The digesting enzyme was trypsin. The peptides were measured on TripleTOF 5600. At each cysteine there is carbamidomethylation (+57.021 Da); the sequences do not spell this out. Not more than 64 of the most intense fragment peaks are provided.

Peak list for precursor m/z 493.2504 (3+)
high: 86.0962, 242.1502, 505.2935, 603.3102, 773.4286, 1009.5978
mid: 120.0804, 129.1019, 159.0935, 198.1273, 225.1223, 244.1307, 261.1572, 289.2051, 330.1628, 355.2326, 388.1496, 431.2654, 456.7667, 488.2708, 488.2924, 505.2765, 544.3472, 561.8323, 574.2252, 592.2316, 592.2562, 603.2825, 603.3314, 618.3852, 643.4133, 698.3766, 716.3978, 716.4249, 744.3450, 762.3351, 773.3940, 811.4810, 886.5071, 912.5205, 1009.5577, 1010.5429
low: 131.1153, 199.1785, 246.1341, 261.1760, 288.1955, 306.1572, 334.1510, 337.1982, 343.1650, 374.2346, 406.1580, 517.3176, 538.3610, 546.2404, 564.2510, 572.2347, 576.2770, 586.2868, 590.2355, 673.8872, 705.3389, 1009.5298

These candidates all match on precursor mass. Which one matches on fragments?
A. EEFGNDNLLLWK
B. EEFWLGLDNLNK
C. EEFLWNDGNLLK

Answer: B
Matching b and y ions: 1 for A, 10 for B and 3 for C.

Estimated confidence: almost certain
Interpreted peaks: [(86.0962, "imm(L/I)"), (120.0804, "imm(F)"), (129.1019, "y1-H2O"), (159.0935, "imm(W)"), (244.1307, "y2-NH3"), (261.1572, "y2"), (343.1650, "int. LDN"), (374.2346, "y3"), (388.1496, "b3-H2O"), (406.1580, "b3"), (488.2924, "y4"), (564.2510, "a4"), (574.2252, "b4-H2O"), (586.2868, "y5-NH3"), (592.2316, "b4"), (603.3102, "y5"), (698.3766, "y6-H2O"), (716.3978, "y6"), (744.3450, "b6-H2O"), (762.3351, "b6"), (773.4286, "y7"), (886.5071, "y8")]